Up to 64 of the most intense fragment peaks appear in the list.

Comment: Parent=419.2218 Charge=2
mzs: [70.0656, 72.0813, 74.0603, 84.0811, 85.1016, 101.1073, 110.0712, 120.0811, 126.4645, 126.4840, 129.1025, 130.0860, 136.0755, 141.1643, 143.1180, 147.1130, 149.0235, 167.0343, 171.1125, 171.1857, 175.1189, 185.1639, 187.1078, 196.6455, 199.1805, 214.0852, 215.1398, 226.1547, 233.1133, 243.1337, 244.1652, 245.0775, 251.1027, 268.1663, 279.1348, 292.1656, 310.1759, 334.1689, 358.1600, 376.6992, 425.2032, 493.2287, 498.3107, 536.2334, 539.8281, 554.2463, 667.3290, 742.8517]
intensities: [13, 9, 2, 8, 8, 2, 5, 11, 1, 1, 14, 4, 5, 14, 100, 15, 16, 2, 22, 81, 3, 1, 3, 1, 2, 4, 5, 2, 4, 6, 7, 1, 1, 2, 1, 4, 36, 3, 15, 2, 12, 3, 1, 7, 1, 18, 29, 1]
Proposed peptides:
1. GLLEDYK	high, 99%
Modifications: none | Theoretical neutral mass: 836.4280 Da | Mass error: +1.3 ppm | Matched intensity: 60% | Bond coverage: 5 of 6 | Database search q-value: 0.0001 | Organism: Sordaria macrospora
Annotated peaks:
143.12 → a2
310.18 → y2
667.33 → y5
171.11 → b2
554.25 → y4
358.16 → internal LED
147.11 → y1
129.10 → y1-H2O
425.20 → y3
84.08 → immonium K-NH3
536.23 → y4-H2O
243.13 → internal LE
215.14 → internal LE-CO
136.08 → immonium Y
130.09 → y1-NH3
292.17 → y2-H2O
334.17 → y5++
101.11 → immonium K
245.08 → internal ED

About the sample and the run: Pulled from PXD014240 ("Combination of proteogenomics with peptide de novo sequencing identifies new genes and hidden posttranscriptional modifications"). Taxonomy: Sordaria macrospora. Recorded for this sample: strain: R19027 (wild type); genotype: wild type; genome: PRJNA391581; material: mycelium; time: 7 days; medium: BMM liquid medium; method: trypsin digestion, pH 8. For digestion, trypsin was used.